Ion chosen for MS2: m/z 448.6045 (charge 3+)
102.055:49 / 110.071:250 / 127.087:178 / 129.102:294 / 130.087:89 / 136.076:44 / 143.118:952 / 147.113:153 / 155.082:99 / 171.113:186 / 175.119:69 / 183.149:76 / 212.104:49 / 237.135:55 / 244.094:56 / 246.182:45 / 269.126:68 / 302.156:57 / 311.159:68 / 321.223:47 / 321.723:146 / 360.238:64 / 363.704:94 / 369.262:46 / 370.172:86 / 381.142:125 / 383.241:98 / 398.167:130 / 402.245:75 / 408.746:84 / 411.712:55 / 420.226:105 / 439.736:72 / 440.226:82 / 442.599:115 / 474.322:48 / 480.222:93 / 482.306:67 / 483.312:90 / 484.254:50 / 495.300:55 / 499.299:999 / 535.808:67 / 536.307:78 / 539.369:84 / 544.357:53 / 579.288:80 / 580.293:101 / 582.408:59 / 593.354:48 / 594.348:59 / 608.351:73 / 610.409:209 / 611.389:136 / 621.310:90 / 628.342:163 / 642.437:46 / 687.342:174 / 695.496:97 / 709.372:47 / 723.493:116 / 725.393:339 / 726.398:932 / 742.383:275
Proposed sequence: RVIIGAIHEAHK - tentative; RVILGAIHEAHK - tentative
Measured neutral mass: 1342.792 Da
Peak assignments under the best match: 129.10 y1-H2O | 110.07 imm(H) | 610.41 b6 | 147.11 y1 | 723.49 b7 | 442.60 parent-H2O³⁺ | 695.50 a7 | 621.31 y5 | 130.09 y1-NH3 | 539.37 b5 | 536.31 y10-NH3²⁺ | 311.16 y5²⁺ | 535.81 y10-H2O²⁺ | 594.35 y11²⁺ | 582.41 a6 | 302.16 y5-H2O²⁺ | 495.30 b9²⁺ | 484.25 y4 | 102.06 imm(E) | 369.26 b3
Likely interfering peptide: GPNEPGGIR, 2+, precursor 448.73. Ions: 155.08 b2 | 175.12 y1 | 269.13 b3 | 398.17 b4 | 402.25 y4 | 499.30 y5 | 628.34 y6 | 742.38 y7

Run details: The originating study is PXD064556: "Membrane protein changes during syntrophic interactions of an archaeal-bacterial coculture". Organisms in this study: Nitratidesulfovibrio vulgaris str. Hildenborough and Methanococcus maripaludis S2. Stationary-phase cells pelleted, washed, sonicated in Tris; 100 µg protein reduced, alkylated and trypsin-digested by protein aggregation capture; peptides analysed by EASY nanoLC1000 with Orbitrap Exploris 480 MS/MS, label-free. Sample details: treatment: monoculture; material: whole cells; medium: CCMA medium, anaerobic, 37 °C; time: stationary phase. Proteins were cut into peptides with trypsin. Instrument = Orbitrap Exploris 480; fragmentation = HCD.